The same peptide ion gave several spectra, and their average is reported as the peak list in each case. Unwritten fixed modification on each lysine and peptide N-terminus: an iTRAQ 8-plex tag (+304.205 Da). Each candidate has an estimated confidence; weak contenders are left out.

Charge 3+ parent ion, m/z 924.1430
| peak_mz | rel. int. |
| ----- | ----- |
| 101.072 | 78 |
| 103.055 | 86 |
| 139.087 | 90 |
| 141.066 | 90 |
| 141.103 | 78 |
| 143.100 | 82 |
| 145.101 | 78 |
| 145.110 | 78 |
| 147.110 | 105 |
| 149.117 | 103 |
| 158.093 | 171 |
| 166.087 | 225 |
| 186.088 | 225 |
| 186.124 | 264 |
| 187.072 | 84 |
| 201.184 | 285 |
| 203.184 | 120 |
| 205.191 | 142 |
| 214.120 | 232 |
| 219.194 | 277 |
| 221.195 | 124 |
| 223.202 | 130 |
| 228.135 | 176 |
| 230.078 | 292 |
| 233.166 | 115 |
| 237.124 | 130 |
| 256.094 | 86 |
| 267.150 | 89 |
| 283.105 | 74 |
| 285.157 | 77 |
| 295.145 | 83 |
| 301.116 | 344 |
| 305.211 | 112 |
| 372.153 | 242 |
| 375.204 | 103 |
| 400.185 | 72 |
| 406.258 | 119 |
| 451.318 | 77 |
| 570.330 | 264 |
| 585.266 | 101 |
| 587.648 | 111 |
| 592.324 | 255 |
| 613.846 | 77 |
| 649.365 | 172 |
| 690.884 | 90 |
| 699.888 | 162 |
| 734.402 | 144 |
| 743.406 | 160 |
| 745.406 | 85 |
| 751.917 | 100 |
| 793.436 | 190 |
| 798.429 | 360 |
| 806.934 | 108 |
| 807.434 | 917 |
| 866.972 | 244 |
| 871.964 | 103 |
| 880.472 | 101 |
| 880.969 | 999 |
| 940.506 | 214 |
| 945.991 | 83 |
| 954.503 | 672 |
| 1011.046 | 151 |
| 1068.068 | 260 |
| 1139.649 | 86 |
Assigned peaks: 166.087 y1, 237.124 y2, 406.258 b1, 592.324 b3, 1139.649 b5, 570.330 b5^2, 613.846 b6^2, 649.365 b7^2, 699.888 b8^2, 743.406 b9^2, 807.434 b10^2, 880.969 b11^2, 954.503 b12^2, 1011.046 b13^2, 1068.068 b14^2, 690.884 b8-H2O^2, 734.402 b9-H2O^2, 798.429 b10-H2O^2, 871.964 b11-H2O^2, 945.991 b12-NH3^2, 158.093 internal NA-CO, 186.088 internal NA, 186.124 internal NV-CO, 187.072 internal AD, 214.120 internal NV, 228.135 internal IN, 230.078 internal DN, 267.150 internal FF-CO, 285.157 internal NVA, 295.145 internal FF, 301.116 internal ADN, 372.153 internal ADNA, 375.204 internal FIN, 400.185 internal NVAD, 101.072 imm Q, 305.211 cleaved tag
Possible identities:
1. TADKDSATSQFFINVADNAF: 99%
PTMs: only the fixed ones | Matched intensity: 70% | Bonds covered: 14 of 19 | Protein: Peptidyl-prolyl cis-trans isomerase A (ppiA, P0AFL3) | Position in protein: 117-136 | Species: Escherichia coli

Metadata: Sample organism: Escherichia coli. These are HCD spectra.